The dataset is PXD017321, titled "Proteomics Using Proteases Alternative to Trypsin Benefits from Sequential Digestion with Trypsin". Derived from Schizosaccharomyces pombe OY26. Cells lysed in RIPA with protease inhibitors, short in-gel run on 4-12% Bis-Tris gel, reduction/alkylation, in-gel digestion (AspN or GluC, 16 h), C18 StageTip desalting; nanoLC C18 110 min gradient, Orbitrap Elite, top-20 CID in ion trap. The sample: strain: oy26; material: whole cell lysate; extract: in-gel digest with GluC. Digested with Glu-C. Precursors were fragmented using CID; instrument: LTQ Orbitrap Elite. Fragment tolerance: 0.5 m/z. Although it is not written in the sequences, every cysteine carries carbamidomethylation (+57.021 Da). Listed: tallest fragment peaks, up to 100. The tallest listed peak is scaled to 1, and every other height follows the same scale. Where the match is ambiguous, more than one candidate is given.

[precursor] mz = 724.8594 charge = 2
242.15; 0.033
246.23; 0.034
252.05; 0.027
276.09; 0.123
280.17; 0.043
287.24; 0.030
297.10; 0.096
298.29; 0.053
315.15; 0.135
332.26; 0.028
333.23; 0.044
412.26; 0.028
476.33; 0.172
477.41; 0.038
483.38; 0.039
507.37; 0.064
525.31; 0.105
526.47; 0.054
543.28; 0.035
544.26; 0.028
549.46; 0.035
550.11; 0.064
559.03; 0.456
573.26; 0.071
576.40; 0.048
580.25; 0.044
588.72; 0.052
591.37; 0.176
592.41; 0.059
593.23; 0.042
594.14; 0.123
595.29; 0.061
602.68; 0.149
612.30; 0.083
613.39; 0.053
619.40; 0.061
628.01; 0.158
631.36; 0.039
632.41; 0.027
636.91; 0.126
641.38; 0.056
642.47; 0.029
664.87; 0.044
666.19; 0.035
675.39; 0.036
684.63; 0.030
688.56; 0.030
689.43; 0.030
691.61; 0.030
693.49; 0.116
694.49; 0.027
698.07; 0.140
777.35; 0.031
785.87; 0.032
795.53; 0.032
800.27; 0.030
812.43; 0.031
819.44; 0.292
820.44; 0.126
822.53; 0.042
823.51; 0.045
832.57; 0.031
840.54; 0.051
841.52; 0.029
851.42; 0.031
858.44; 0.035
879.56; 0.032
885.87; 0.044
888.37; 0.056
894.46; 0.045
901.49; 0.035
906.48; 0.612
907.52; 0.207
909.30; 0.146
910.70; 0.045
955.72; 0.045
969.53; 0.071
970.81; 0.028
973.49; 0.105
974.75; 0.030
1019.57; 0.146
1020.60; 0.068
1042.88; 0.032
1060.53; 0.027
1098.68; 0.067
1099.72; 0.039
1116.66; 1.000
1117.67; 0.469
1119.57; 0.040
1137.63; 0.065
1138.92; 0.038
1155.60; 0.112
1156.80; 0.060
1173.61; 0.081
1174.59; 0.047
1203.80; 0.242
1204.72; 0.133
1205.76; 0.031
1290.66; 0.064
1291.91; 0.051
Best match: TGSSPLSVEDSLKE (confidence 99%)
Theoretical neutral mass: 1447.7042 Da
Precursor mass error: +0.0 ppm
Cleavages seen: 10 of 13
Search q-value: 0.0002
Protein match: Small ribosomal subunit protein eS12B (rps1202, O74322)
Location: 25-38
Residues whose order the peaks leave open: T1-G2, V8-E9, K13-E14
Assigned peaks: y10 1116.66; y8 906.48; y10 isotope 1117.67; y10^2 559.03; y7 819.44; y11 1203.80; y8 isotope 907.52; y5 591.37; y4 476.33; y11^2 602.68; y9 1019.57; b4-H2O 315.15; y11 isotope 1204.72; y12-H2O^2 636.91; y7 isotope 820.44; y2 276.09; b12-H2O 1155.60; b6-H2O 525.31; b10 973.49; b7-H2O 612.30; b12 1173.61; y9 isotope 1020.60; y10-H2O 1098.68; y12 1290.66; y5 isotope 592.41; y8-H2O 888.37; b9-H2O 840.54; b12 isotope 1174.59; b4 333.23; y10-H2O isotope 1099.72; y4 isotope 477.41; b6 543.28; b9 858.44; b3 246.23; b9-H2O isotope 841.52; b5-H2O 412.26; b11 1060.53